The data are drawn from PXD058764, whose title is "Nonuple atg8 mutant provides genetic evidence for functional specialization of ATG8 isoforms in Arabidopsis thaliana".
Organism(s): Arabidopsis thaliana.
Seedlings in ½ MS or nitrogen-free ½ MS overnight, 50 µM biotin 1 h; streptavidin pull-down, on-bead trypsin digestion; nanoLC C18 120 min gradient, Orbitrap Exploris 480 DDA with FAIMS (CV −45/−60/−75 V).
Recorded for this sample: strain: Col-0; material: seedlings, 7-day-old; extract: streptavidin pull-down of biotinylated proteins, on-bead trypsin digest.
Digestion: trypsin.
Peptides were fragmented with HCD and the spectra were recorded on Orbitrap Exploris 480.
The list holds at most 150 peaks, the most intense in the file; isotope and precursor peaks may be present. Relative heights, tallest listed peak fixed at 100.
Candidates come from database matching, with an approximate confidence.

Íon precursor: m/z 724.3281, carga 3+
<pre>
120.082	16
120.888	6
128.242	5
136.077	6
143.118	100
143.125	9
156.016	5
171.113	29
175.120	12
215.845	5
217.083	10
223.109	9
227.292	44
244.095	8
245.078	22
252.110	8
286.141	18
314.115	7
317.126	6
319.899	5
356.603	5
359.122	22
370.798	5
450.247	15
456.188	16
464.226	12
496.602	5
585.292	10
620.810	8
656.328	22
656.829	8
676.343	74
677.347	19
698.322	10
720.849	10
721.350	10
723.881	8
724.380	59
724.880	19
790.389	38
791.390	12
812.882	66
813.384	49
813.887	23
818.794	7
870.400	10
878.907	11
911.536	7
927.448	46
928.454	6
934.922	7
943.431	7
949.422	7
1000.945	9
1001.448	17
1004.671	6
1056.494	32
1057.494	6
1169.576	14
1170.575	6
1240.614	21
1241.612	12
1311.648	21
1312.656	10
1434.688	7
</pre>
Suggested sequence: GIDENW(+15.99)EAALEHNPEGFAR - moderate, 75%
Neutral mass: 2169.962 Da
Assigned peaks: 143.118 a2; 676.343 y6; 812.882 y14-H2O^2+; 813.384 y14-H2O^2+ M+1; 927.448 y8; 790.389 y7; 1056.494 y9; 171.113 b2; 813.887 y14-H2O^2+ M+2; 245.078 internal DE; 656.328 y12^2+; 359.122 internal DEN; 1240.614 y11; 1311.648 y12; 677.347 y6 M+1; 286.141 b3; 1001.448 y17^2+ M+1; 120.082 immonium F; 450.247 y4; 1169.576 y10; 464.226 y8^2+; 175.120 y1; 791.390 y7 M+1; 1241.612 y11 M+1; 878.907 y15^2+; 217.083 internal DE-CO; 1312.656 y12 M+1; 720.849 y13^2+; 585.292 y10^2+; 721.350 y13^2+ M+1; 870.400 y15-NH3^2+; 1000.945 y17^2+; 656.829 y12^2+ M+1; 620.810 y11^2+; 252.110 internal HN; 244.095 internal EN; 934.922 y16-NH3^2+; 943.431 y16^2+; 928.454 y8 M+1; 1057.494 y9 M+1; 1170.575 y10 M+1; 317.126 internal NW(+15.99)